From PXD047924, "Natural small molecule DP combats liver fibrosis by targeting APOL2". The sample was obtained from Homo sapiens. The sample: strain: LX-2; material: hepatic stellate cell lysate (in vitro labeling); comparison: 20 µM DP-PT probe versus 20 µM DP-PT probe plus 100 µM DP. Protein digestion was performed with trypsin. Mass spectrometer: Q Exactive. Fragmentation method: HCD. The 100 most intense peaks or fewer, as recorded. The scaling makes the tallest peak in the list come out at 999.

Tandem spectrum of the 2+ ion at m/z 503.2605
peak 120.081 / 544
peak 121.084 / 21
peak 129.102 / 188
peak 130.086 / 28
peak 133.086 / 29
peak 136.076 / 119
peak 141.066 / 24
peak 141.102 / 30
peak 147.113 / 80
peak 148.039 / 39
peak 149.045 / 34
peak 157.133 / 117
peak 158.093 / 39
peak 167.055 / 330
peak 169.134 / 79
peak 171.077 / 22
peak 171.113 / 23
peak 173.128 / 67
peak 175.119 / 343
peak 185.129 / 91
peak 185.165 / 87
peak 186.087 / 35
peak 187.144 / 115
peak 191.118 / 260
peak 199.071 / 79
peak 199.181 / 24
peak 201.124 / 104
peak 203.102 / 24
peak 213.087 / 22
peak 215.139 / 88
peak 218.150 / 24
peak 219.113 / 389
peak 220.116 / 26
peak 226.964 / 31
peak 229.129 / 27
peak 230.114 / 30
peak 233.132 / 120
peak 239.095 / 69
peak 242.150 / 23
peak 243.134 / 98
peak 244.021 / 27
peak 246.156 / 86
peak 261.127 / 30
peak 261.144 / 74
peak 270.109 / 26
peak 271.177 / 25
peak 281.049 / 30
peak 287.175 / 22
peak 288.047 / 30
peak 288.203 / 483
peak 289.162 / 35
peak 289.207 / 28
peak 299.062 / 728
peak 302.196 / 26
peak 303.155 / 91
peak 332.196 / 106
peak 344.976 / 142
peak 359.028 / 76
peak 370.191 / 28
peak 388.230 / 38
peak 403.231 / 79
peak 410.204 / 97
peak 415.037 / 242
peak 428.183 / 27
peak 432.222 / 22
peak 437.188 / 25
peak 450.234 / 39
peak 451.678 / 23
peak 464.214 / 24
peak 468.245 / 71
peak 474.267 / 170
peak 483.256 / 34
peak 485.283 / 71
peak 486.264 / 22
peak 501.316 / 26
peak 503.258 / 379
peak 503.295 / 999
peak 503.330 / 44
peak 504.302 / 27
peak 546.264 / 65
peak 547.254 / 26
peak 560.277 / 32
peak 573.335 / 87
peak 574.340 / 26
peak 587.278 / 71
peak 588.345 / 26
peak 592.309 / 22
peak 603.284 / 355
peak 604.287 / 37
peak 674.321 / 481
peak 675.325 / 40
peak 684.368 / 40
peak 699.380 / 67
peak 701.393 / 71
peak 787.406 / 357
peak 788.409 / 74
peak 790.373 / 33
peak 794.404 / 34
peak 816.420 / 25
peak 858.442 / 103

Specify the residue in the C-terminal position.
The residue is arginine (R).

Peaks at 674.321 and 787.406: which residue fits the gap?
Delta = 113.085; match: leucine or isoleucine (L/I) (residue mass 113.084).

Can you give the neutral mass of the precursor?
1004.506 Da, calculated as (m/z − 1.00728) × 2.

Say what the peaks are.
y1+ 175.119
y3+ 432.222
y4+ 546.264
y5+ 603.284
y6+ 674.321
y7+ 787.406
y8+ 858.442
b2+ 219.113
b3+ 332.196
b4+ 403.231
y1-NH3+ 158.093
a2+ 191.118
precursor++ 503.258
internal LAG 242.150
Imm-F 120.081
Imm-F isotope 121.084
b2+ isotope 220.116
y5+ isotope 604.287
y6+ isotope 675.325
y7+ isotope 788.409

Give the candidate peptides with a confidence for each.
FALAGNQER - 0.99

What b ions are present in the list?
b2, b3 and b4.

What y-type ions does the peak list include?
y1, y3, y4, y5, y6, y7 and y8.

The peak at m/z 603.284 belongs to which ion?
It is y5+ at m/z 603.284: the last 5 residues (GNQER), charge 1+.